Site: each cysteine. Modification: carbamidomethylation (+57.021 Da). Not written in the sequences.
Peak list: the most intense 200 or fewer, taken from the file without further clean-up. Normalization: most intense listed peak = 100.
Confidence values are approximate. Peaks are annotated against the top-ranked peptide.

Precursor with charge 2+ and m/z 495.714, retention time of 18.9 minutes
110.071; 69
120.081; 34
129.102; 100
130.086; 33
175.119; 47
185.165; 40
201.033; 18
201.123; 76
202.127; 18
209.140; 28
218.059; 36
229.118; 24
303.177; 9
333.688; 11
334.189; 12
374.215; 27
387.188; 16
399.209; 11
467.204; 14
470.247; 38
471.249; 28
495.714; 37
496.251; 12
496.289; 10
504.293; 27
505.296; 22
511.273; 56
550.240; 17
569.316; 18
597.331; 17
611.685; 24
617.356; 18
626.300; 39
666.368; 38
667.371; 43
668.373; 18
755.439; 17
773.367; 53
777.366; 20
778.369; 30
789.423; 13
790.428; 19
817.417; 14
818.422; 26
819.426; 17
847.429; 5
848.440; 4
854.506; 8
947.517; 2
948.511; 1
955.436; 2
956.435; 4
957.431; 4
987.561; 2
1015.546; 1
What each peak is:
110.071: imm. H
511.273: y4+
773.367: y6+
175.119: y1+
626.300: y5+
495.714: prec++
218.059: b2+
120.081: imm. F
374.215: y3+
387.188: y6++
467.204: y7++
303.177: y2+
Ranked matches:
1. GCFDHAQR	99%
Modifications: only the fixed ones | Elemental formula: C40H59N15O13S | Monoisotopic mass: 989.4137 Da | Bond coverage: 7 of 7 | Neutral mass: 989.413 Da

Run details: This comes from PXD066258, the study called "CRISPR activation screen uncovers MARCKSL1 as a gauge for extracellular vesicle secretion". Taxonomy: Homo sapiens. Protease: trypsin. Fragment ions were generated by HCD.